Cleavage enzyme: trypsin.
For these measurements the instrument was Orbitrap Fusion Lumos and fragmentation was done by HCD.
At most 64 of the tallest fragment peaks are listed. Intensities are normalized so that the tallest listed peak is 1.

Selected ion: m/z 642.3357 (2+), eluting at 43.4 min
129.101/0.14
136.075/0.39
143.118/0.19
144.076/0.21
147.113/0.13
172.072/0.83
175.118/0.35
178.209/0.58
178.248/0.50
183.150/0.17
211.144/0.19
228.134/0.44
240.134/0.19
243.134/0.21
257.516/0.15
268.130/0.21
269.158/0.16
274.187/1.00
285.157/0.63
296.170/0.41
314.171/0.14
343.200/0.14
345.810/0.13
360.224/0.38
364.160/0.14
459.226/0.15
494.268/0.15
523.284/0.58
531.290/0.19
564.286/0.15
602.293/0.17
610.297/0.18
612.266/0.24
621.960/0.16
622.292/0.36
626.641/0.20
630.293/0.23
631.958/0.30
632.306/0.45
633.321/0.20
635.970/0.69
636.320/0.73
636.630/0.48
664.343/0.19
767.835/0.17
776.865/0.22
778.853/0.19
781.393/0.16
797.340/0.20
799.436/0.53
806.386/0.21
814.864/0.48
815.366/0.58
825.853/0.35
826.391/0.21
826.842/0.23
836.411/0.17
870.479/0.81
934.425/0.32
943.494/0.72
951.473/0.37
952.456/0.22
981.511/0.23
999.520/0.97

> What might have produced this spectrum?
NGLEAYLYNVK [near certain]

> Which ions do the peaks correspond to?
* 129.101 = y1-H2O
* 136.075 = immonium Y
* 144.076 = a2
* 147.113 = y1
* 172.072 = b2
* 268.130 = b3-NH3
* 285.157 = b3
* 314.171 = internal-LEA
* 343.200 = y3-NH3
* 360.224 = y3
* 523.284 = y4
* 630.293 = b6-H2O
* 799.436 = y6
* 870.479 = y7
* 981.511 = y8-H2O
* 999.520 = y8

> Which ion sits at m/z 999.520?
The annotation at m/z 999.520 is y8, which stands for the last 8 residues (EAYLYNVK), charge 1+.

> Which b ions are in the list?
b2 and b3.

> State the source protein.
Heat shock protein 70-2 (HSP70-2, V9VFS4), residues 546 to 556.

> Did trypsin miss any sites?
No, none.